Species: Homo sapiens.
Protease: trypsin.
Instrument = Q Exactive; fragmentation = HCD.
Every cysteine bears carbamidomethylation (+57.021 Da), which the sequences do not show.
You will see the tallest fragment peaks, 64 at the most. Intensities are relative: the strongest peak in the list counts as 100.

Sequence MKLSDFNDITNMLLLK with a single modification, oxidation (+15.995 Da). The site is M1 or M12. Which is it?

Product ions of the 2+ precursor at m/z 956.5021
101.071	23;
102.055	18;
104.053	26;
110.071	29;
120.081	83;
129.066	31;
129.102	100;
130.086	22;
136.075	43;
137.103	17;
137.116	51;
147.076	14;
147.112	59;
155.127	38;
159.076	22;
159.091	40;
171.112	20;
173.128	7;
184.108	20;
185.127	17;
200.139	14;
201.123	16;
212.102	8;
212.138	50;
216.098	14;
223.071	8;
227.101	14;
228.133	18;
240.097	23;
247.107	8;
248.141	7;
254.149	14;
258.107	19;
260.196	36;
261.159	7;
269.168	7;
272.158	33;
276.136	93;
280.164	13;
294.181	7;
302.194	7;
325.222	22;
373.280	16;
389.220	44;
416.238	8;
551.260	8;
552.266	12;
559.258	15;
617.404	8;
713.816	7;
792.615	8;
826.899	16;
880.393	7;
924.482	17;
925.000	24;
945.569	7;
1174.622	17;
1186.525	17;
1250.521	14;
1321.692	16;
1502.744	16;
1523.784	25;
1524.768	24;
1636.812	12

Modification site M1, peptide M[Oxidation]KLSDFNDITNMLLLK. Fits M1, not M12: b2 at 276.136, b3 at 389.220 and y13 at 1523.784.

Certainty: confident, 99%
Fragment assignments:
* 147.112 = y1
* 260.196 = y2
* 373.280 = y3
* 617.404 = y5
* 945.569 = y8
* 1523.784 = y13
* 276.136 = b2
* 389.220 = b3
* 713.816 = b12++
* 826.899 = b14++
* 129.102 = y1-H2O
* 130.086 = y1-NH3
* 212.138 = b2-CH4SO
* 325.222 = b3-CH4SO
* 248.141 = a2
* 104.053 = M immonium
* 120.081 = F immonium